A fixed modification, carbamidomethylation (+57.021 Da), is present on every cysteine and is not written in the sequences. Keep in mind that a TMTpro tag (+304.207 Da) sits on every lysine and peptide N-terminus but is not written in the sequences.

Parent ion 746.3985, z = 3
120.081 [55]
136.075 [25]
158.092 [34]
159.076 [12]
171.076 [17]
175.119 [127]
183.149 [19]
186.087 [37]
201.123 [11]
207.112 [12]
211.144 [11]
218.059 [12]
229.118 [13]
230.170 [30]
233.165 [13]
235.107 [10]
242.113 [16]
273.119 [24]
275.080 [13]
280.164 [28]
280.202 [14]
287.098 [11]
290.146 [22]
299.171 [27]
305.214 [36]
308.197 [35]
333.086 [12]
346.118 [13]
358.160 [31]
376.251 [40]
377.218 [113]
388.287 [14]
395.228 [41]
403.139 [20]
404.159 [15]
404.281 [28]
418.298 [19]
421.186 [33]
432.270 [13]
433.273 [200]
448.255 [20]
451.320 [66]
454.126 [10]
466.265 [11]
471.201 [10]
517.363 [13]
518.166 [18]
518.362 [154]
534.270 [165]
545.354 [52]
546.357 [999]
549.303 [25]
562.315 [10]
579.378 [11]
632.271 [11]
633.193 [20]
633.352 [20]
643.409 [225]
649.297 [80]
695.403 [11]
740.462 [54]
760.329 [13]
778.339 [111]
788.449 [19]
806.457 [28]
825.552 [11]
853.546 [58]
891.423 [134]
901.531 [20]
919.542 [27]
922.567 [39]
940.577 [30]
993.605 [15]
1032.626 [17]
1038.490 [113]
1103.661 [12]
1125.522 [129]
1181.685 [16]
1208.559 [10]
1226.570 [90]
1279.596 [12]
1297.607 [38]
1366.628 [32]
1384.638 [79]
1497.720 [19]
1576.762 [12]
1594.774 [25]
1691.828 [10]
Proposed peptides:
1) AGLPPLSATSFLEDLMDR (confidence 0.99)
Elemental formula: C93[13C]7H162N22[15N]2O31S
Mass error: +0.1 ppm
Matched intensity: 80%
Bond coverage: 17 of 17
Taxon: Mus musculus
Neutral mass: 2236.174 Da
Interpreted peaks: 175.119 (y1); 290.146 (y2); 421.186 (y3); 534.270 (y4); 649.297 (y5); 778.339 (y6); 891.423 (y7); 1038.490 (y8); 1125.522 (y9); 1226.570 (y10); 1297.607 (y11); 1384.638 (y12); 1497.720 (y13); 1594.774 (y14); 1691.828 (y15); 376.251 (b1); 433.273 (b2); 546.357 (b3); 643.409 (b4); 740.462 (b5); 853.546 (b6); 940.577 (b7); 158.092 (y1-NH3); 273.119 (y2-NH3); 404.159 (y3-NH3); 632.271 (y5-NH3); 760.329 (y6-H2O); 1208.559 (y10-H2O); 1279.596 (y11-H2O); 1366.628 (y12-H2O); 1576.762 (y14-H2O); 922.567 (b7-H2O); 993.605 (b8-H2O); 1181.685 (b10-H2O); 518.362 (a3); 825.552 (a6); 159.076 (int(SA)); 183.149 (int(LP-CO)); 201.123 (int(LS)); 207.112 (int(SF-CO)); 211.144 (int(LP)); 229.118 (int(DL)); 235.107 (int(SF)); 308.197 (int(LPP)); 358.160 (int(LED)); 395.228 (int(PPLS)); 466.265 (int(PPLSA)); 120.081 (imm(F)); 305.214 (whole tag)

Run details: The material is from Mus musculus. Sample conditions: material: chondrocytes; extract: total protein (unenriched); fraction: 10. Protease for the digest: trypsin. Measured on Orbitrap Fusion Lumos.